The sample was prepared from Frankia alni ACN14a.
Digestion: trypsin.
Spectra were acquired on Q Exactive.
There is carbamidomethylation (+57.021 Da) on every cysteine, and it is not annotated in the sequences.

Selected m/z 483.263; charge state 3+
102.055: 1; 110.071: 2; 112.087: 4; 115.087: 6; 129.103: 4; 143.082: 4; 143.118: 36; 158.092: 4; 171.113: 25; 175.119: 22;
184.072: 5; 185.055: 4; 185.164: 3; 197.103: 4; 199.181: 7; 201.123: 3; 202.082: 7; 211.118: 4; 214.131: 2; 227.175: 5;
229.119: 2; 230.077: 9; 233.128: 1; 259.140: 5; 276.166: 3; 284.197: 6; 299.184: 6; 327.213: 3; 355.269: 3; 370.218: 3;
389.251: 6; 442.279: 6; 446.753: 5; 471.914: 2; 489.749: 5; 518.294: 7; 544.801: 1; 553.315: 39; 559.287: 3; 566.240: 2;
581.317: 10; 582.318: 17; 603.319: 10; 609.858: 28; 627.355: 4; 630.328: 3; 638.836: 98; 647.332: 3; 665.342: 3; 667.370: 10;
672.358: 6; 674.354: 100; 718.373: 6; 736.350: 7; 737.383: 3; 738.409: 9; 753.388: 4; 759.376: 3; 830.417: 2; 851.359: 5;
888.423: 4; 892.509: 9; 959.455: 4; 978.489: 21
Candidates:
* NDLGRPPAGQGPLR, probability 0.95
PTMs: none
Molecular formula: C61H102N22O19
Monoisotopic mass: 1446.7692 Da
Matched intensity: 24%
Backbone bonds with an ion: 7 of 13
Protein match: Aspartate--tRNA(Asp/Asn) ligase (aspS, Q0RRF5)
Taxon: Frankia alni
Observed mass: 1446.767 Da
Order not fixed by the main ion series: G4-R5, P6-A8, G9-Q10, G11-L13
Labelled peaks: imm. R-NH3 (112.087) | y1-NH3 (158.092) | y1 (175.119) | a2 (202.082) | b2 (230.077) | int. LGR (327.213) | y4 (442.279) | y9^2 (446.753) | y11-NH3^2 (544.801) | y11^2 (553.315) | y12^2 (609.858) | y6 (627.355) | y13^2 (667.370) | y9 (892.509)
Probable second peptide in the scan: VAAARPYAEEITR, charge 3, m/z 482.93; its peaks: b2 (171.113) | y2 (276.166) | y3 (389.251) | y4 (518.294) | y5 (647.332) | y6 (718.373) | y8 (978.489)